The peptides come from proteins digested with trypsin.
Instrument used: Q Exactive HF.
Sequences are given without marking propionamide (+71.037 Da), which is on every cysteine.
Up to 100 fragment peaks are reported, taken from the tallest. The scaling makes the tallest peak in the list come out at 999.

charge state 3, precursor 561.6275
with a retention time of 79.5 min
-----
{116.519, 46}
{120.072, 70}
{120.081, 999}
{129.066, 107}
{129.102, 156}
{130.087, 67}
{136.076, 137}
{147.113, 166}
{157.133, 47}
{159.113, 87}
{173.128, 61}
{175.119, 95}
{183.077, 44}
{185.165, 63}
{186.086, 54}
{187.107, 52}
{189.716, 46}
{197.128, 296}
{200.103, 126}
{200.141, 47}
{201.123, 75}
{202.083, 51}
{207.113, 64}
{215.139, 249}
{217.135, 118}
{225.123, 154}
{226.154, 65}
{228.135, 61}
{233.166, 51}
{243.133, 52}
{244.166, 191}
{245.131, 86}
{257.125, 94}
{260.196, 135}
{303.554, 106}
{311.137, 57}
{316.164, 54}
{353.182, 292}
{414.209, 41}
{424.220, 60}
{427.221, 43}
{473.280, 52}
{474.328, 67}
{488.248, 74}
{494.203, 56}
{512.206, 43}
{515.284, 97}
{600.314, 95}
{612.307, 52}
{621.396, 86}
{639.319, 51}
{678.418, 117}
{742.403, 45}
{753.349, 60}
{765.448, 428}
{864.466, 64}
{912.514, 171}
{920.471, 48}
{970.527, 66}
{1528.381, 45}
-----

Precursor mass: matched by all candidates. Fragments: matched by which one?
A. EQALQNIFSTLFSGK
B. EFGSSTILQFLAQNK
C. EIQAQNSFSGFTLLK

The answer is C.

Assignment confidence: firm, 99%
Annotated peaks:
y1 147.113
y2 260.196
y4 474.328
y5 621.396
y6 678.418
y7 765.448
y8 912.514
b2 243.133
y1-H2O 129.102
y1-NH3 130.087
b2-H2O 225.123
b3-H2O 353.182
b4-H2O 424.220
b7-H2O 753.349
a2 215.139
internal QA 200.103
internal NS 202.083
imm. F 120.081